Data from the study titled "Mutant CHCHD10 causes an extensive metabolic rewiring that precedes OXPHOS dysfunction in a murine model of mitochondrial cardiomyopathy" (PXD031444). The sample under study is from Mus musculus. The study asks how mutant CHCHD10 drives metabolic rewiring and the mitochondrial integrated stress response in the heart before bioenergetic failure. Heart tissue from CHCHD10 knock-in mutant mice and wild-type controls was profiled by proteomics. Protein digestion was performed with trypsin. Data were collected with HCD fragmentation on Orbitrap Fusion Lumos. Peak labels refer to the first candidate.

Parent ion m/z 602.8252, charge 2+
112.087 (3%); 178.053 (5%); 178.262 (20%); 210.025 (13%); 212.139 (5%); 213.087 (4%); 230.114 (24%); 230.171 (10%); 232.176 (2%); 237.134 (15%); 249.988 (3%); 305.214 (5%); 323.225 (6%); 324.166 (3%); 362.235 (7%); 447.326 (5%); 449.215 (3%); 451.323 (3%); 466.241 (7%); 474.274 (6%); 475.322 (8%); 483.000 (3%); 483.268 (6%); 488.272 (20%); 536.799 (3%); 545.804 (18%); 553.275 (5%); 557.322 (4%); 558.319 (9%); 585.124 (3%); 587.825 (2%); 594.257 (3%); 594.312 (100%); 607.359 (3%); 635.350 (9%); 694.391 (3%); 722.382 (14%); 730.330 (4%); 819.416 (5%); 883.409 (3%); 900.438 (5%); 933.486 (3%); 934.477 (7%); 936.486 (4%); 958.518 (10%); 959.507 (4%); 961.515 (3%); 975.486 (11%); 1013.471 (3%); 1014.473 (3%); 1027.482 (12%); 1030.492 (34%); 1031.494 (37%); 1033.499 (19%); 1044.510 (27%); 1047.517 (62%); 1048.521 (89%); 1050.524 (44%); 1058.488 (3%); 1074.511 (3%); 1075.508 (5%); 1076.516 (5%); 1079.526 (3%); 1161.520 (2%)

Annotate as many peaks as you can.
230.114: y2
483.268: y4
730.330: y6
362.235: b1
475.322: b2
635.350: b3
722.382: b4
488.272: b6²⁺
536.799: b7²⁺
213.087: y2-NH3
466.241: y4-NH3
553.275: y5-NH3
958.518: b6-NH3
447.326: a2
607.359: a3
694.391: a4
594.312: parent-NH3²⁺
112.087: R-NH3 immonium
305.214: cleaved tag

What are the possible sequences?
  (+304.21)-GIC(+57.02)SPRPN (high, 98%)

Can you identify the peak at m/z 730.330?
Identity of m/z 730.330: y6 - the last 6 residues (CSPRPN), charge 1+.

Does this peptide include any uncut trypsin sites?
None.

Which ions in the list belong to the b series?
b1, b2, b3, b4, b6 and b7.

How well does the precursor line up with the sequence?
The mass error is +0.3 ppm, as the calculated m/z is 602.8250.